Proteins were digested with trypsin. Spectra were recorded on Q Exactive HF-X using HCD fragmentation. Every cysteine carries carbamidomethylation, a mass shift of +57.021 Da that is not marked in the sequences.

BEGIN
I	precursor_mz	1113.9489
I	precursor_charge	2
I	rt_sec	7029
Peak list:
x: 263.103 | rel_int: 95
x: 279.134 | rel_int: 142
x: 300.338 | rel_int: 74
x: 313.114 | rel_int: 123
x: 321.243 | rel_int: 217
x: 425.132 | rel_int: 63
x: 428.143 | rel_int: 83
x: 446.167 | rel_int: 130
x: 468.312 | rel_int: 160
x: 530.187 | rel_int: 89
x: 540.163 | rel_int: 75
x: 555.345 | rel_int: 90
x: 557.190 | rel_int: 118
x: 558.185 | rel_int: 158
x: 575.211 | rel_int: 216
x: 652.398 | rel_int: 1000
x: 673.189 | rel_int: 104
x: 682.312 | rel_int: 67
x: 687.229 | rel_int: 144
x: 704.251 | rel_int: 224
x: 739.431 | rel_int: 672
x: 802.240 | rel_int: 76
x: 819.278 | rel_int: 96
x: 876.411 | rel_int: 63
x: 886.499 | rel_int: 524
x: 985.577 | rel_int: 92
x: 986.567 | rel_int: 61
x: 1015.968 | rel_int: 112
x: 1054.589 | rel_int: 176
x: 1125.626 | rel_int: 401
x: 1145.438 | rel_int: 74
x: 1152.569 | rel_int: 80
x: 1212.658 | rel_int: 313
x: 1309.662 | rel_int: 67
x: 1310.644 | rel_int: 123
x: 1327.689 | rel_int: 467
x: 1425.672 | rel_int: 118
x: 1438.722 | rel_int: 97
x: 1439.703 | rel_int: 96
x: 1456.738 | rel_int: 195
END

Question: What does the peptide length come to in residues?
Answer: 19 amino acid residues.

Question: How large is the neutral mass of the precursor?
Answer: With 1.00728 as the proton mass, (m/z − 1.00728) × 2 = 2225.883 Da.

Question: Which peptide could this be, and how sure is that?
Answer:
* FDS(ph)NEEDSAS(ph)VFSPSFGLK(+4) (0.99)

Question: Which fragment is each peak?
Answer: 263.10 -> b2; 321.24 -> y3; 446.17 -> b4-98; 468.31 -> y4; 555.35 -> y5; 575.21 -> b5-98; 652.40 -> y6; 673.19 -> b5; 704.25 -> b6-98; 739.43 -> y7; 819.28 -> b7-98; 886.50 -> y8; 985.58 -> y9; 1054.59 -> y10-98; 1125.63 -> y11-98; 1152.57 -> y10; 1212.66 -> y12-98; 1310.64 -> y12; 1327.69 -> y13-98; 1425.67 -> y13; 1456.74 -> y14-98